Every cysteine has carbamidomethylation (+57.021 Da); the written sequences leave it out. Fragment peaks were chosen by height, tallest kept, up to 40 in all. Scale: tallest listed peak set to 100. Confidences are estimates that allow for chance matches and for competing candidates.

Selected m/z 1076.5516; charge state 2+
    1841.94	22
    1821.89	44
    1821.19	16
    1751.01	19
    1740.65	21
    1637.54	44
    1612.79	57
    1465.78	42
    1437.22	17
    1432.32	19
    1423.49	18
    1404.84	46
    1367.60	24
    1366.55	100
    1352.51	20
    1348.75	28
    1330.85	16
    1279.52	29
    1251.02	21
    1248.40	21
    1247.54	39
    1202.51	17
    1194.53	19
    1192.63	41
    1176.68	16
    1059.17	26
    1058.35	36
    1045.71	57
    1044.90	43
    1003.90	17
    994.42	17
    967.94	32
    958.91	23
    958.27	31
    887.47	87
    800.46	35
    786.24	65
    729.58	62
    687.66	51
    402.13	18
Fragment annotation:
ion	m/z
y4	402.13
y7 +DVL	729.58
y8 +A	800.46
y9 +S	887.47
y10 +A	958.27
y11 +S	1045.71
y12 +M[+15.9949]	1192.63
y13 +S	1279.52
y14 +S	1366.55
y15 +V	1465.78
y16 +F	1612.79
y17 +Q	1740.65
y18 +T	1841.94
b7	786.24
b11	1194.53
b13 +AS	1352.51
b14 +A	1423.49
b16 +DV	1637.54
b17 +L	1751.01
b18 +A	1821.89
y14-H2O	1348.75
b11-H2O	1176.68
b12-H2O	1247.54
b12-H2O 13C	1248.40
y14 13C	1367.60
Best hit: [+26.0157]-NAVTQFVSSM[+15.9949]SASADVLALAK
Certainty: 80%
Other contenders: something else (20%)
Neutral mass: 2151.089 Da

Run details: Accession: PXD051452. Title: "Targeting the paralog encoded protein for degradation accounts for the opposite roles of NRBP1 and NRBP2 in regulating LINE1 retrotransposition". The origin of the sample is Homo sapiens. The study asks how the paralogous pseudokinases NRBP1 and NRBP2 regulate LINE1 retrotransposition. Endogenous NRBP1/2 was immunoprecipitated from MCF-7 cells with an antibody recognising both proteins and compared with a normal rabbit IgG control, in three replicates, to define the interactome. The digestion used trypsin. Fragment m/z values are accurate only to about 0.5.